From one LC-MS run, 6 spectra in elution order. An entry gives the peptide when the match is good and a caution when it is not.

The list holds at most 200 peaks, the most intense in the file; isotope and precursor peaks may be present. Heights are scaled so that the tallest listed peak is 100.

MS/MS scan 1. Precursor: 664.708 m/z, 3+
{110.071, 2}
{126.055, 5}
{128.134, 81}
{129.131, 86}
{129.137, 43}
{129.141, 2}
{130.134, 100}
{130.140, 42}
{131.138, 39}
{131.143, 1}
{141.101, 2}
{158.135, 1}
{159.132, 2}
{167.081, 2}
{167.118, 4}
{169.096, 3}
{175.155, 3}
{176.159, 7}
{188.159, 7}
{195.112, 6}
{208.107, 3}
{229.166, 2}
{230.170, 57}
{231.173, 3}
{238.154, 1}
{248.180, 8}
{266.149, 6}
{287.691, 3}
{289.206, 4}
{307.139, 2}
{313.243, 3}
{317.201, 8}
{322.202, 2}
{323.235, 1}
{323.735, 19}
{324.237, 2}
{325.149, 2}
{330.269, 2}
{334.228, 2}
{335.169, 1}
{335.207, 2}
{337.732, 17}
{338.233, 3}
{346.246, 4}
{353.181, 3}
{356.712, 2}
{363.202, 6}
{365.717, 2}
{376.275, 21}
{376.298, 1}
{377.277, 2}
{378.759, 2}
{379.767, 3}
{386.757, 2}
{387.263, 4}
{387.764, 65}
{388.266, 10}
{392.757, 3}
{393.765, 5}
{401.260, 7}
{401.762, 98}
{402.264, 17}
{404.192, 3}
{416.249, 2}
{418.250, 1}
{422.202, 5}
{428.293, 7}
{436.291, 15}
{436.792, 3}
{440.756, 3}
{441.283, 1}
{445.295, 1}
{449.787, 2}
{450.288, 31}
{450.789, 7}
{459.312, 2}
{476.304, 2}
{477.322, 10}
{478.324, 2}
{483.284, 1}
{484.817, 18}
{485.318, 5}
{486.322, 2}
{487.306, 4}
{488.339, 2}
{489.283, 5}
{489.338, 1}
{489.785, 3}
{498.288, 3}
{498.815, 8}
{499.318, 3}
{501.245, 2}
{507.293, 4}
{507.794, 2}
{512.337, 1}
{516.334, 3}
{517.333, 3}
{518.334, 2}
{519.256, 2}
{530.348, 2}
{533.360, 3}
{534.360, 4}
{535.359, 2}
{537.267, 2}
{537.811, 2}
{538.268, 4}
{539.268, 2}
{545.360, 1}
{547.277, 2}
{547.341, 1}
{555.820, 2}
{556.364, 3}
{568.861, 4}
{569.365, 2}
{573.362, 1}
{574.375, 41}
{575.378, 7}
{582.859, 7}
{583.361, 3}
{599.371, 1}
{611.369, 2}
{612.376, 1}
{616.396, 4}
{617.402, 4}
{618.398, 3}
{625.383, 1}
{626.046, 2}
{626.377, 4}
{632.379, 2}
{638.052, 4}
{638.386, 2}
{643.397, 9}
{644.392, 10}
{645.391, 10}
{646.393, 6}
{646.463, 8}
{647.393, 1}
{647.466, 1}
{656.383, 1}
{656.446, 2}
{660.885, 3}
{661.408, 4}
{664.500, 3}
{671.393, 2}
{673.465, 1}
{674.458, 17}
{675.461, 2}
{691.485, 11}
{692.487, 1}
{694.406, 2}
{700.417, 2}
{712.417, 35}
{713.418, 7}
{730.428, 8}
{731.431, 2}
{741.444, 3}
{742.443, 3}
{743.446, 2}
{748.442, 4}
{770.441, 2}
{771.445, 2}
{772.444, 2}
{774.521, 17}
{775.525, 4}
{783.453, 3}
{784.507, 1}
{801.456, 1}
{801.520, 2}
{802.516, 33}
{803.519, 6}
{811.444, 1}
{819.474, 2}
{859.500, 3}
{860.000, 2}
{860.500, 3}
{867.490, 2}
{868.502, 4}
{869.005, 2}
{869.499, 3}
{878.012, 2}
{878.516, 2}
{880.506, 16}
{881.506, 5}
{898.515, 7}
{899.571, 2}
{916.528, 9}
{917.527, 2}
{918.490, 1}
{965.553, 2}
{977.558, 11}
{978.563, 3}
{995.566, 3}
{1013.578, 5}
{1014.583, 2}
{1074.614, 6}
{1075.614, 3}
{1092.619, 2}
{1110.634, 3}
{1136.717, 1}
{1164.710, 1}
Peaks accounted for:
128.134  reporter
129.131  reporter
129.137  reporter
129.141  reporter
130.134  reporter
130.140  reporter
131.138  reporter
131.143  reporter
141.101  int PA-CO
167.118  int PP-CO
169.096  int PA
195.112  int PP
230.170  whole tag
231.173  whole tag iso1
266.149  int PPA
287.691  y_3 2+
289.206  a_1
317.201  b_1
322.202  y_4-H3PO4 2+
337.732  b_2 2+
338.233  b_2 2+ iso1
353.181  int PPAS
363.202  int PPPA
365.717  y_5-H3PO4 2+
376.275  y_1
377.277  y_1 iso1
392.757  b_3-H2O 2+
401.762  b_3 2+
402.264  b_3 2+ iso1
441.283  b_4-H2O 2+
450.288  b_4 2+
450.789  b_4 2+ iso1
459.312  y_2-H2O
477.322  y_2
478.324  y_2 iso1
486.322  int K(+229.16)Q
498.288  y_8-H3PO4 2+
498.815  b_5 2+
499.318  b_5 2+ iso1
538.268  y_8-H2O 2+
547.277  y_8 2+
547.341  b_6 2+
556.364  y_3-H2O
574.375  y_3
575.378  y_3 iso1
582.859  b_7 2+
583.361  b_7 2+ iso1
626.377  b_8 2+
643.397  y_4-H3PO4
646.463  a_2
647.466  a_2 iso1
656.446  b_2-H2O
660.885  b_9-H3PO4 2+
674.458  b_2
675.461  b_2 iso1
730.428  y_5-H3PO4
731.431  y_5-H3PO4 iso1
774.521  a_3
775.525  a_3 iso1
784.507  b_3-H2O
802.516  b_3
803.519  b_3 iso1
898.515  y_7-H3PO4
899.571  b_4
995.566  y_8-H3PO4
1092.619  y_9-H3PO4
1136.717  a_7
1164.710  b_7
Best candidate: (+229.16)-SK(+229.16)QPPPASS(+79.97)PTK(+229.16)
Match confidence: moderate, 80%
Other possibilities: (+229.16)-SK(+229.16)QPPPAS(+79.97)SPTK(+229.16) - very low, 15%
Species: Homo sapiens

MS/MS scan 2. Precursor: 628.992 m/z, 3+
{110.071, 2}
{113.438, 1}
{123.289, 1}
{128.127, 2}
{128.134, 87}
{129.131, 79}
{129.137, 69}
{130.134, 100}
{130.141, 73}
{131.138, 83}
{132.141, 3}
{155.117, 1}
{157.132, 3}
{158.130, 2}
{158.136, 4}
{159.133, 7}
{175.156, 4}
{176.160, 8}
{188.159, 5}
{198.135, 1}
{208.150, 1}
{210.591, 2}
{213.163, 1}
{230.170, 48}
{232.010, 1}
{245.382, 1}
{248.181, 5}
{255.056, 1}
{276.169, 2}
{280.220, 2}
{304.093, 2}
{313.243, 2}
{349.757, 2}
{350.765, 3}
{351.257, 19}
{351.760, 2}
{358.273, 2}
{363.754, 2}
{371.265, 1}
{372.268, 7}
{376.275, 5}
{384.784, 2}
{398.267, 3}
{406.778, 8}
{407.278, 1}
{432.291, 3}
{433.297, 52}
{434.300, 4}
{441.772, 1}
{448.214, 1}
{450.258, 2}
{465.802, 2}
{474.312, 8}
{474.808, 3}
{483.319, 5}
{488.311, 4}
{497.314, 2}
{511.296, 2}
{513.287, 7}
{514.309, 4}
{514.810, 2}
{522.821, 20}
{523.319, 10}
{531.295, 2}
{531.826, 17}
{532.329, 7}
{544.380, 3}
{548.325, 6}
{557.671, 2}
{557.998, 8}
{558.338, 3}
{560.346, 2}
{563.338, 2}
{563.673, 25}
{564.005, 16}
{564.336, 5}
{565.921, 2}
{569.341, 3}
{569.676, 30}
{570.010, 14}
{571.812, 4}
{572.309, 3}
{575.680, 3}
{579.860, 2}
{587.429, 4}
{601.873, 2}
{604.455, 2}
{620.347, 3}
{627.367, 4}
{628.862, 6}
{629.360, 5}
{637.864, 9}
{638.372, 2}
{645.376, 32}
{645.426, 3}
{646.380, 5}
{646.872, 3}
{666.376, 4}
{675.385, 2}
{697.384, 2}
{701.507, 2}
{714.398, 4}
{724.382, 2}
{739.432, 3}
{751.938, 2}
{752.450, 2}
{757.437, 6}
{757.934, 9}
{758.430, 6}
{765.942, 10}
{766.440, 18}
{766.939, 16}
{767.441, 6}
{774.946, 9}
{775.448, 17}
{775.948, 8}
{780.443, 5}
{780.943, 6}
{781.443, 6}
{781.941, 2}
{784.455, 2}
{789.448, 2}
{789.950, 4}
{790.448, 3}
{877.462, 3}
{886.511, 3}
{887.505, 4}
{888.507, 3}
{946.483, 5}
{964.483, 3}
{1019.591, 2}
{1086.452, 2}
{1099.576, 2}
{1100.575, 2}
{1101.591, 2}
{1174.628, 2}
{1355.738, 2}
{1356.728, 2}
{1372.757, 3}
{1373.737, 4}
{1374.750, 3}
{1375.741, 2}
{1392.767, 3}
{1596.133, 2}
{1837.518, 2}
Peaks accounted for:
128.127  reporter
128.134  reporter
129.131  reporter
129.137  reporter
130.134  reporter
130.141  reporter
131.138  reporter
132.141  reporter iso1
230.170  whole tag
363.754  b_2-NH3 2+
372.268  b_2 2+
376.275  y_1
406.778  b_3-H3PO4 2+
407.278  b_3-H3PO4 2+ iso1
433.297  y_2
434.300  y_2 iso1
488.311  b_4-H3PO4 2+
531.295  y_3-NH3
548.325  y_3
571.812  b_5-H3PO4 2+
572.309  b_5-H3PO4 2+ iso1
587.429  b_1
627.367  y_4-H2O
645.376  y_4
646.380  y_4 iso1
714.398  y_5-H3PO4
877.462  y_6-H3PO4
Best candidate: (+229.16)-K(+229.16)RS(+79.97)YS(+79.97)PDGK(+229.16)
Match confidence: very high, 99%
Monoisotopic mass: 1883.9516 Da; Species: Homo sapiens

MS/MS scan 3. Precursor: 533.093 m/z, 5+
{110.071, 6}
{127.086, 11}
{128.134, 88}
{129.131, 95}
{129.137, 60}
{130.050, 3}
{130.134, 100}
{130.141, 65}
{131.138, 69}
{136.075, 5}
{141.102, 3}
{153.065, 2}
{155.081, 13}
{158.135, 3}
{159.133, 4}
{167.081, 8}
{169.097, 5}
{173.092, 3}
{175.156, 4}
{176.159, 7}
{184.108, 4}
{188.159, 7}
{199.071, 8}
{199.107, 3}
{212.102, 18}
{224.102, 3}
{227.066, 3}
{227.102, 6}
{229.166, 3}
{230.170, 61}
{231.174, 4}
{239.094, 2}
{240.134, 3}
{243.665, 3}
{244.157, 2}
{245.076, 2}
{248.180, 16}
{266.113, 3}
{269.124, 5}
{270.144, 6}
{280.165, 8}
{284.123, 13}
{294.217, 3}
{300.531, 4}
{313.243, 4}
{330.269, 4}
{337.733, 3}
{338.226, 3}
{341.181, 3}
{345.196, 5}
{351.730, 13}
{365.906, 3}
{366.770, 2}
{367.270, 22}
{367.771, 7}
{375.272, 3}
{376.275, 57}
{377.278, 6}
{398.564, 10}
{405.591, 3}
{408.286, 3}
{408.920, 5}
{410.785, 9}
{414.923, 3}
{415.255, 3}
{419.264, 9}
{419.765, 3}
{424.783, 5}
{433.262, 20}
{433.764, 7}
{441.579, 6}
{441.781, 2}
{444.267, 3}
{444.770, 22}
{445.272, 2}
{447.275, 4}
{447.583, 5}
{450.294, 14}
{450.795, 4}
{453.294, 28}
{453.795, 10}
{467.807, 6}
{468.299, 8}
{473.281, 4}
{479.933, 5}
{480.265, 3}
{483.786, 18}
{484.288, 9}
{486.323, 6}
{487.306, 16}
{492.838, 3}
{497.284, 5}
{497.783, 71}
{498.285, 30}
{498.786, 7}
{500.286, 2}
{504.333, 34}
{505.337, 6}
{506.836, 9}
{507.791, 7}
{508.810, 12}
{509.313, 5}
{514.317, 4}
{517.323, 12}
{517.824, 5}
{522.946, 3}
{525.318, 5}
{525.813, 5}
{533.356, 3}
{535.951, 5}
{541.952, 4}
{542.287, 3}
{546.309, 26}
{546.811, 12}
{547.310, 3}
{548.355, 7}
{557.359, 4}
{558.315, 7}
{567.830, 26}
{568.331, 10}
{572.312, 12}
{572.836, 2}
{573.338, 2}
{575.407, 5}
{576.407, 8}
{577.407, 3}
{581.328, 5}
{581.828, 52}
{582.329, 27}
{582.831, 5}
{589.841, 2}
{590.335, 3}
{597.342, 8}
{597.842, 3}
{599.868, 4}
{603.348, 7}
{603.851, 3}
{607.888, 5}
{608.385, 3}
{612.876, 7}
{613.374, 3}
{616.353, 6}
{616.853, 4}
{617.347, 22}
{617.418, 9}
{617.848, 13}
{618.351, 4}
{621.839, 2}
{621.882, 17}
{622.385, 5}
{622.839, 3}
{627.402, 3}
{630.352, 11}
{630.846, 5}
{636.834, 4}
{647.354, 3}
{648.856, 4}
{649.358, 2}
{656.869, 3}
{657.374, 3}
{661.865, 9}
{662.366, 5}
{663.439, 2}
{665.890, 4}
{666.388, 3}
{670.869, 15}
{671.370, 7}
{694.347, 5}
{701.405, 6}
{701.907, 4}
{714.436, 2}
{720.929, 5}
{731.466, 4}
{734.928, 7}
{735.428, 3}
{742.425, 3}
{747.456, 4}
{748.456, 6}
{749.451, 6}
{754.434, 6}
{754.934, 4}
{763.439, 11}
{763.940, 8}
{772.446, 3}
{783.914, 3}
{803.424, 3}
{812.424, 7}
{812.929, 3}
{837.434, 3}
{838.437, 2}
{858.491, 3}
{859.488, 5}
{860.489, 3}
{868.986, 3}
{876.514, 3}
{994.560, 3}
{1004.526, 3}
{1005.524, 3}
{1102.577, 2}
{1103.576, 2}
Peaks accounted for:
128.134  reporter
129.131  reporter
129.137  reporter
130.134  reporter
130.141  reporter
131.138  reporter
136.075  Y immonium
230.170  whole tag
231.174  whole tag iso1
240.134  int PAA
345.196  b_1
351.730  b_2 2+
367.270  y_2 2+
367.771  y_2 2+ iso1
376.275  y_1
377.278  y_1 iso1
424.783  y_3 2+
433.262  b_3 2+
433.764  b_3 2+ iso1
453.294  y_4 2+
453.795  y_4 2+ iso1
497.783  b_4 2+
498.285  b_4 2+ iso1
498.786  b_4 2+ iso2
508.810  y_5-NH3 2+
509.313  y_5-NH3 2+ iso1
517.323  y_5 2+
517.824  y_5 2+ iso1
546.309  b_5 2+
546.811  b_5 2+ iso1
547.310  b_5 2+ iso2
572.836  y_6-H2O 2+
573.338  y_6-H2O 2+ iso1
581.828  b_6 2+
582.329  b_6 2+ iso1
582.831  b_6 2+ iso2
616.353  y_7-H3PO4 2+
616.853  y_7-H3PO4 2+ iso1
617.347  b_7 2+
617.848  b_7 2+ iso1
618.351  b_7 2+ iso2
665.890  y_8-H3PO4 2+
666.388  y_8-H3PO4 2+ iso1
701.405  y_9-H3PO4 2+
701.907  y_9-H3PO4 2+ iso1
994.560  b_4
Best candidate: (+229.16)-DK(+229.16)YEPAAVS(+79.97)EQGDK(+229.16)K(+229.16)
Match confidence: very high, 99%
Monoisotopic mass: 2660.4234 Da; Species: Homo sapiens

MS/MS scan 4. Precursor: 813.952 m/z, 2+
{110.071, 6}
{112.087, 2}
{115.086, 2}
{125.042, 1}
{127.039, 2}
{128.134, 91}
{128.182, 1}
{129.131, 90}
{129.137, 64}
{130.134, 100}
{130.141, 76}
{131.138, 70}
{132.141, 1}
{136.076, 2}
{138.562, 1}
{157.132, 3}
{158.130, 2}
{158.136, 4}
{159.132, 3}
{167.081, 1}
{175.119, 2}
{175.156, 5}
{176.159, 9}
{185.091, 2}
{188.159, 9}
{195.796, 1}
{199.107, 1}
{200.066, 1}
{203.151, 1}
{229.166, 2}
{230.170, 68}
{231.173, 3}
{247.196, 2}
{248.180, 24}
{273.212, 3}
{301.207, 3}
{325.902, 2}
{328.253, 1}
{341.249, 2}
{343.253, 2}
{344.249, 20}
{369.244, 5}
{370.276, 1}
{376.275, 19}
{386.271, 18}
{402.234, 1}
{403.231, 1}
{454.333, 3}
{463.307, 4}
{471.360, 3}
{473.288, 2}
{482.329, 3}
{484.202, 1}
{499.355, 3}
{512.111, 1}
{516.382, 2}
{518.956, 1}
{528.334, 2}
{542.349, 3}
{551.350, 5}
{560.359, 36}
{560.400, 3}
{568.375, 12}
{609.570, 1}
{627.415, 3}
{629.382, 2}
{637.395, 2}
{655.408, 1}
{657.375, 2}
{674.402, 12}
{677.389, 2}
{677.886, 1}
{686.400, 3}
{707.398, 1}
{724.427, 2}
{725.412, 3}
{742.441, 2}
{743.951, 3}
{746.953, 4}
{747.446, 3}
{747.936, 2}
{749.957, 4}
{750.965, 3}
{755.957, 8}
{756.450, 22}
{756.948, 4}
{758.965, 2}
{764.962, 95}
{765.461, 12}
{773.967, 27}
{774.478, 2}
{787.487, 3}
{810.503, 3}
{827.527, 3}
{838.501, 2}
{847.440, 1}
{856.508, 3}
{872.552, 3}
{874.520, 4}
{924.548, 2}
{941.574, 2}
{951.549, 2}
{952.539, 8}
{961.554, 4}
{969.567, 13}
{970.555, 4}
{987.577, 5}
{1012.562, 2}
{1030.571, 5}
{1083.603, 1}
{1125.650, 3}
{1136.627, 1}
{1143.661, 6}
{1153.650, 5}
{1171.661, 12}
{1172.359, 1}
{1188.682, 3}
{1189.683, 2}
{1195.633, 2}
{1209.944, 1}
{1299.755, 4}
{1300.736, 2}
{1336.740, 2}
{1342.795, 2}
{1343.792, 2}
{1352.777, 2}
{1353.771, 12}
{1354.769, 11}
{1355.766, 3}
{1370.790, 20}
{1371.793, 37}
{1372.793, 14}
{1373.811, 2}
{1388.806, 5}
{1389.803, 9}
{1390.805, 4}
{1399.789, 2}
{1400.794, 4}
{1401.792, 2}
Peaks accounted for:
112.087  R-NH3 immonium
128.134  reporter
129.131  reporter
129.137  reporter
130.134  reporter
130.141  reporter
131.138  reporter
132.141  reporter iso1
230.170  whole tag
231.173  whole tag iso1
376.275  y_1
386.271  b_1
463.307  y_2
471.360  a_2
482.329  b_2-NH3
499.355  b_2
542.349  y_3-H2O
560.359  y_3
568.375  b_3-H3PO4
655.408  b_4-H3PO4
657.375  y_4-NH3
674.402  y_4
742.441  b_5-H3PO4
764.962  parent-H3PO4 2+
765.461  parent-H3PO4 2+ iso1
787.487  y_5
856.508  y_6-H2O
874.520  y_6
961.554  y_7
969.567  b_7-H3PO4
1030.571  y_8-H3PO4
1143.661  y_9-H3PO4
1153.650  b_9-H3PO4
Best candidate: (+229.16)-RLS(+79.97)SSLNPSK(+229.16)
Match confidence: high, 95%
Monoisotopic mass: 1625.8908 Da; Species: Homo sapiens

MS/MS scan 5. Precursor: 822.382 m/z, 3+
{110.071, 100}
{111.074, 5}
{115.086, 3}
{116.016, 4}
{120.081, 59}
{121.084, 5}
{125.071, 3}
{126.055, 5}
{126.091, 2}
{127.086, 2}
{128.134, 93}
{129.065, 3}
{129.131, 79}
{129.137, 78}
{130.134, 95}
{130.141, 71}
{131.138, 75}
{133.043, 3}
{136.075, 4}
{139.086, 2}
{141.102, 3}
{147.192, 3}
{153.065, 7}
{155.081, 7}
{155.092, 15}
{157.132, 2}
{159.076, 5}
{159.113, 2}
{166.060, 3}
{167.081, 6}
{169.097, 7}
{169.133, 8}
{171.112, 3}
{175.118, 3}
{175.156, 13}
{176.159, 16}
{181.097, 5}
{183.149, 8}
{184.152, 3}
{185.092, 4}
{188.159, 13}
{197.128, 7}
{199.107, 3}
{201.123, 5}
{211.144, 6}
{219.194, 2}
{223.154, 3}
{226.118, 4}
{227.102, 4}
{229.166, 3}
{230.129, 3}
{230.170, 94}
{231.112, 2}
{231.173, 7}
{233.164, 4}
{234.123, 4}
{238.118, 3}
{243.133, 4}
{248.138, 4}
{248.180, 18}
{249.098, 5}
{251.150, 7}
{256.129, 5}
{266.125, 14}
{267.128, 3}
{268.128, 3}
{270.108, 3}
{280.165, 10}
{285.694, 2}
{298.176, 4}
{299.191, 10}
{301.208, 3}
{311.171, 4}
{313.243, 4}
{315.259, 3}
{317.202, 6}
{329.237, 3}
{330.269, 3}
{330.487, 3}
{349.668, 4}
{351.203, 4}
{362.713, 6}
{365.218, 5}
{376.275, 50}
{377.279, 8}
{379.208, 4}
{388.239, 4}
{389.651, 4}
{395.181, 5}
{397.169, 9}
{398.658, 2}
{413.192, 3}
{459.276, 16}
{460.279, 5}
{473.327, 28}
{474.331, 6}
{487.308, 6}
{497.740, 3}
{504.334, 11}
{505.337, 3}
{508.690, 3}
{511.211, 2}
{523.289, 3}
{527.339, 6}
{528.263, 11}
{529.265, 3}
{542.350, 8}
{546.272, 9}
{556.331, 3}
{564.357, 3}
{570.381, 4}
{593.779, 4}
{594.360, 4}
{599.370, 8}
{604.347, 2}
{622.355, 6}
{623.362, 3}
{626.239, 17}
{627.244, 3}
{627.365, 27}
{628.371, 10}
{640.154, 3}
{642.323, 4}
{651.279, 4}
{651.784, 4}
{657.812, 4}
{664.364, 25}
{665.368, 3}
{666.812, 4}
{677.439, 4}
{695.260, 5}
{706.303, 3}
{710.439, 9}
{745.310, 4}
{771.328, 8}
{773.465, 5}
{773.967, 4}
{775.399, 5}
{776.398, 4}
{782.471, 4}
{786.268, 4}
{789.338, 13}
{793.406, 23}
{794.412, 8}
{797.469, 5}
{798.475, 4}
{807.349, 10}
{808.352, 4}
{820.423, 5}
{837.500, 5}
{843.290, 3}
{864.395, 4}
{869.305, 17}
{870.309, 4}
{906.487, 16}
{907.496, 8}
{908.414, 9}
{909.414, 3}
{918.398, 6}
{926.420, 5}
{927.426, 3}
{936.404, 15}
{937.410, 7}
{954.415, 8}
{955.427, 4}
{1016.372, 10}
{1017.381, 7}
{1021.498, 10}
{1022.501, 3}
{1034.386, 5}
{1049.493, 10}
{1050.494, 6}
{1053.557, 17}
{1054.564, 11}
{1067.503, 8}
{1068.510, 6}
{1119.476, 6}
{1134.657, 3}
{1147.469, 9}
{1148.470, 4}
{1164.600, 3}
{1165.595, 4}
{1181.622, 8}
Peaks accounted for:
110.071  H immonium
111.074  H immonium iso1
120.081  F immonium
121.084  F immonium iso1
128.134  reporter
129.131  reporter
129.137  reporter
130.134  reporter
130.141  reporter
131.138  reporter
133.043  C(cam) immonium
223.154  int IH-CO
230.170  whole tag
231.173  whole tag iso1
243.133  int IE
251.150  int IH
266.125  int HQ
267.128  int HQ iso1
376.275  y_1
377.279  y_1 iso1
379.208  int IHQ
397.169  b_1
413.192  int HQF
487.308  y_2-NH3
504.334  y_2
505.337  y_2 iso1
511.211  b_3
528.263  b_4-H3PO4
529.265  b_4-H3PO4 iso1
593.779  b_9-H3PO4 2+
626.239  b_4
627.244  b_4 iso1
657.812  b_10-H3PO4 2+
664.364  y_3
665.368  y_3 iso1
771.328  b_11-H2O 2+
775.399  y_4-H2O
776.398  y_4-H2O iso1
786.268  b_5
789.338  b_6-H3PO4
793.406  y_4
794.412  y_4 iso1
869.305  b_6-H2O
870.309  b_6-H2O iso1
906.487  y_5
907.496  y_5 iso1
936.404  b_7-H3PO4
937.410  b_7-H3PO4 iso1
1016.372  b_7-H2O
1017.381  b_7-H2O iso1
1034.386  b_7
1049.493  b_8-H3PO4
1050.494  b_8-H3PO4 iso1
1053.557  y_6
1054.564  y_6 iso1
1119.476  a_8
1147.469  b_8
1148.470  b_8 iso1
1164.600  y_7-NH3
1165.595  y_7-NH3 iso1
1181.622  y_7
Best candidate: (+229.16)-S(+79.97)GGDC(+57.02)TFIHQFIEC(+57.02)QK(+229.16)
Match confidence: very high, 99%
Monoisotopic mass: 2464.1322 Da; Species: Homo sapiens

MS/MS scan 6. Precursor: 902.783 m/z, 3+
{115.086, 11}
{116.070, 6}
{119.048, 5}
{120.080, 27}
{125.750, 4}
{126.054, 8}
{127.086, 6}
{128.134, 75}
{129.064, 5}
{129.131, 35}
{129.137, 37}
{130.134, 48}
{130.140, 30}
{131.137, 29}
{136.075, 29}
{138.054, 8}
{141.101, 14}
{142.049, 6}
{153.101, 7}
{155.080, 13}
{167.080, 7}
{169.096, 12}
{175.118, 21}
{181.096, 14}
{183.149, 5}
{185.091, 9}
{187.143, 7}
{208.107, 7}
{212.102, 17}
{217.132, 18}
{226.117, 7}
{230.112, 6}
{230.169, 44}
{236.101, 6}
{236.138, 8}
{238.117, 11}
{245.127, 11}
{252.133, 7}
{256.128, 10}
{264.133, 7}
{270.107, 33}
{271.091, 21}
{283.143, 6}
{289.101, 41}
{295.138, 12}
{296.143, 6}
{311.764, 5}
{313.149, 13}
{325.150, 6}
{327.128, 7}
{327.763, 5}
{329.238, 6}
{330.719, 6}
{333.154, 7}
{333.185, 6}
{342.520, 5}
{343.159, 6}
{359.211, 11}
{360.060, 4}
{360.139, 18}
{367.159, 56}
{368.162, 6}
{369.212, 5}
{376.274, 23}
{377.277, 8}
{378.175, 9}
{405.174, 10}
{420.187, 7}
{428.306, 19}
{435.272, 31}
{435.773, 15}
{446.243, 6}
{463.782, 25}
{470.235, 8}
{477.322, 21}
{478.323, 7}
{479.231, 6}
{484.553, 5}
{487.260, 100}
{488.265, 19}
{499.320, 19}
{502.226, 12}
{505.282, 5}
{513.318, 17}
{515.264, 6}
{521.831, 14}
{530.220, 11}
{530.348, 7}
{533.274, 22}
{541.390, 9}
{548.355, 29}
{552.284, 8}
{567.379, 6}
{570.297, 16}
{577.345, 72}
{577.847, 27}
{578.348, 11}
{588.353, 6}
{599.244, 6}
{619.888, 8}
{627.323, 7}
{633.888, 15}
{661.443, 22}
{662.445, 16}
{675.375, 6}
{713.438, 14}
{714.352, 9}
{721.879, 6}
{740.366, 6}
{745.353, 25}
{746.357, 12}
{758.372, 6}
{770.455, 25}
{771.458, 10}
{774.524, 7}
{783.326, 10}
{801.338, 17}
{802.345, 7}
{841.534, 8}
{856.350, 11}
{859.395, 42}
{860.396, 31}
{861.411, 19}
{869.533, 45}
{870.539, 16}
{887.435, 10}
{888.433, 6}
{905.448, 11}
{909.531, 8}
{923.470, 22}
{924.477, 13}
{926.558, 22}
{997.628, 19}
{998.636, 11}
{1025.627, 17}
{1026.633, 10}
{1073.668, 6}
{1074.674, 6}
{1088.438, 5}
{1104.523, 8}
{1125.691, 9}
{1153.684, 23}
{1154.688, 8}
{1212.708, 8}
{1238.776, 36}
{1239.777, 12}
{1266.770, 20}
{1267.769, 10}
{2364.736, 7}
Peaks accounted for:
120.080  F immonium
128.134  reporter
129.131  reporter
129.137  reporter
130.134  reporter
130.140  reporter
131.137  reporter
230.169  whole tag
359.211  b_1
376.274  y_1
377.277  y_1 iso1
446.243  b_2
477.322  y_2
478.323  y_2 iso1
505.282  a_3
515.264  b_3-H2O
530.348  y_3-H2O
533.274  b_3
548.355  y_3
661.443  y_4
662.445  y_4 iso1
745.353  b_5
746.357  b_5 iso1
774.524  y_5
859.395  b_6
860.396  b_6 iso1
1073.668  y_8
1074.674  y_8 iso1
Best candidate: (+229.16)-ESSPDNPFFESS(+79.97)PTTLLATK(+229.16)
Match confidence: low, 60%
Other possibilities: (+229.16)-ESSPDNPFFES(+79.97)SPTTLLATK(+229.16) - very low, 15%; (+229.16)-ESSPDNPFFESSPTT(+79.97)LLATK(+229.16) - very low, 15%; (+229.16)-ESSPDNPFFESSPT(+79.97)TLLATK(+229.16) - very low, 10%
Species: Homo sapiens

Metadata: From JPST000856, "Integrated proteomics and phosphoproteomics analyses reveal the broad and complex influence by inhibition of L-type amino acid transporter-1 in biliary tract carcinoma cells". Sample from Homo sapiens. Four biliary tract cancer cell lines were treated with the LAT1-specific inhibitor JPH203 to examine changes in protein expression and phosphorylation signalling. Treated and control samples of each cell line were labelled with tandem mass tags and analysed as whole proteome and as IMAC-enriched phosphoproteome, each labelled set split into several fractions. The sample: strain: KKU-213; material: biliary tract cancer cells; extract: IMAC phosphopeptide enrichment. The proteins underwent trypsin digestion. Source instrument: Q Exactive.